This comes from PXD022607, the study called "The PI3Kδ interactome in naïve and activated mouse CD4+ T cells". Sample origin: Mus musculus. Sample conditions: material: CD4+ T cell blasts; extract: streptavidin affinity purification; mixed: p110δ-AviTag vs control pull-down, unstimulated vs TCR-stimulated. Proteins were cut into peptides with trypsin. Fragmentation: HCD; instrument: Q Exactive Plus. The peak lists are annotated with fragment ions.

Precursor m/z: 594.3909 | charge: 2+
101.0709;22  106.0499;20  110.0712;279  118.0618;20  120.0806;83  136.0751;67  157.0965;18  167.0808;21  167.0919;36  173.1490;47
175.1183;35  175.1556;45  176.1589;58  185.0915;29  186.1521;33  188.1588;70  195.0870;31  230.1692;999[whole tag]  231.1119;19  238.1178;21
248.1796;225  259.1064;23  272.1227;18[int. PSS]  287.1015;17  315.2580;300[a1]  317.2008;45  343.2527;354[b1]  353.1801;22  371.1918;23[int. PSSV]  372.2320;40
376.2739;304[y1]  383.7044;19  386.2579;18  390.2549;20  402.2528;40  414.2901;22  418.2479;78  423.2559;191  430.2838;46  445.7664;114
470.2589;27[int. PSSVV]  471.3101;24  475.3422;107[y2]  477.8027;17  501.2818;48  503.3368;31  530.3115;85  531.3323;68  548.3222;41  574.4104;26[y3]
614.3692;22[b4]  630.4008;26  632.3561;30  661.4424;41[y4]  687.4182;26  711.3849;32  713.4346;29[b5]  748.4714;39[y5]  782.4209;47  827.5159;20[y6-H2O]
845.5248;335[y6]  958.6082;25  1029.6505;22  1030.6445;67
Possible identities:
* [TMT6plex]-LPSSVVK[TMT6plex]: firm, 99%
Modified residues: a TMT 6/10/11-plex tag on the N-terminus and a TMT 6/10/11-plex tag on K7 | Molecular formula: C49[13C]8H100N10[15N]2O14 | Calculated mass: 1186.7691 Da | Intensity explained: 52% | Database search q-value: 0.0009 | Source protein: Elongin-A (Eloa, Q8CB77) | Protein positions: 288-294 | Species: Mus musculus | Observed mass: 1186.767 Da | Residues whose order the peaks leave open: none